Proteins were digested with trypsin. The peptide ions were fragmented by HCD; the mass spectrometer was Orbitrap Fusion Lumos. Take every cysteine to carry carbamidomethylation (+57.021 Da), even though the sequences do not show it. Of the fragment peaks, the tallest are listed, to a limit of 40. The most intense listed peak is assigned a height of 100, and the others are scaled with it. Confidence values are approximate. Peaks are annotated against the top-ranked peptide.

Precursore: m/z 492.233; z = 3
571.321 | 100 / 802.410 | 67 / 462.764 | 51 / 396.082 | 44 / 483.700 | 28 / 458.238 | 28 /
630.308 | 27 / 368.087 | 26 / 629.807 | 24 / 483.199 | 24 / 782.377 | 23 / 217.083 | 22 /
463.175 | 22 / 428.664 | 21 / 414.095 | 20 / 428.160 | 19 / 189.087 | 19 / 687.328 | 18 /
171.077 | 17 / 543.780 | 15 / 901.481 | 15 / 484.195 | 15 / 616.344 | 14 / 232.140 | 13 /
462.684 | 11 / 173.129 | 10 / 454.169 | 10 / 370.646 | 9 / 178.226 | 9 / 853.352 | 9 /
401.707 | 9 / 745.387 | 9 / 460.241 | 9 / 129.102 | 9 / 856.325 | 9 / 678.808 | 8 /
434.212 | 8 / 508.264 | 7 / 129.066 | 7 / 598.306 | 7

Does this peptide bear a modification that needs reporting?
None.

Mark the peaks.
- 129.10: y1-H2O
- 189.09: a2
- 217.08: b2
- 401.71: y7++
- 508.26: y9++
- 543.78: y10++
- 616.34: y5
- 629.81: y12++
- 630.31: y12++ iso1
- 678.81: y13-NH3++
- 745.39: y6
- 802.41: y7
- 901.48: y8

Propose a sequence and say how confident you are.
* TDGDANVGESRPEK, secure